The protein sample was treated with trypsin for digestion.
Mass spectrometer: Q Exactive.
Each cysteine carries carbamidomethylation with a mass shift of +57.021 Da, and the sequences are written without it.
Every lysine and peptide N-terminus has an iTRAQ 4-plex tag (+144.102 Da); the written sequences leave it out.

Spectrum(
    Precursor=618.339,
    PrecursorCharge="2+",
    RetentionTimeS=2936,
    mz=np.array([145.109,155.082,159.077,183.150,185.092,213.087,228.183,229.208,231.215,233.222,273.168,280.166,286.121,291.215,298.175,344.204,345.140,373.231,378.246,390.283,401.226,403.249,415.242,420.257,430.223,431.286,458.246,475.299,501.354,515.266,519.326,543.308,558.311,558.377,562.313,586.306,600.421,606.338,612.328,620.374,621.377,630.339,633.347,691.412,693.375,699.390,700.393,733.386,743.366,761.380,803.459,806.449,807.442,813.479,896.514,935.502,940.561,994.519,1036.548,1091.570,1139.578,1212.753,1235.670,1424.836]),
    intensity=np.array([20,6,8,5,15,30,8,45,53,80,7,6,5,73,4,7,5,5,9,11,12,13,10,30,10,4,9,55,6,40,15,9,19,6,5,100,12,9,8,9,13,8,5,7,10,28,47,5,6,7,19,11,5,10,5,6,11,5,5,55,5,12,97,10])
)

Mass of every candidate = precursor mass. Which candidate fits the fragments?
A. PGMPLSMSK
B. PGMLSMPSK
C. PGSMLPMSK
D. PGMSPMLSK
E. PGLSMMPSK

Answer: B, PGMLSMPSK.

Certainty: near certain
Fragment matches:
145.11	whole tag
291.22	y1
378.25	y2
430.22	b3
475.30	y3
543.31	b4
606.34	y4
612.33	b5-H2O
630.34	b5
693.38	y5
733.39	a6
743.37	b6-H2O
761.38	b6
806.45	y6
994.52	y8
1235.67	precursor